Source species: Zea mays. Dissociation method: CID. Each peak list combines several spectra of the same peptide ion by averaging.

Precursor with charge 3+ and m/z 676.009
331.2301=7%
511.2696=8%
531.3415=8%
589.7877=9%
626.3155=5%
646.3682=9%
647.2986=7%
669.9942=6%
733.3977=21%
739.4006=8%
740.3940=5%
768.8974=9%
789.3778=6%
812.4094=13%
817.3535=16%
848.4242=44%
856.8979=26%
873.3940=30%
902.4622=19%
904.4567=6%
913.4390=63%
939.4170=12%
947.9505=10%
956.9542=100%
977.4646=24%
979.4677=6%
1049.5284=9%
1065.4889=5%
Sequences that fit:
1) ISLGRPDYFEDSDTVALK (99%)
Mods: none
Molecular formula: C90H140N22O31
Calculated monoisotopic mass: 2025.0055 Da
Backbone bonds with an ion: 11 of 17
Peak identities:
331.2301=7% y(3)
511.2696=8% n/a
531.3415=8% y(5)
589.7877=9% b(10)++
626.3155=5% n/a
646.3682=9% y(6)
647.2986=7% b(11)++
669.9942=6% precursor-H2O+++
733.3977=21% y(7)
739.4006=8% b(7)
740.3940=5% b(7) iso1
768.8974=9% n/a
789.3778=6% n/a
812.4094=13% n/a
817.3535=16% n/a
848.4242=44% y(8)
856.8979=26% y(15)++
873.3940=30% n/a
902.4622=19% b(8)
904.4567=6% n/a
913.4390=63% y(16)++
939.4170=12% n/a
947.9505=10% y(17)-H2O++
956.9542=100% y(17)++
977.4646=24% y(9)
979.4677=6% n/a
1049.5284=9% b(9)
1065.4889=5% n/a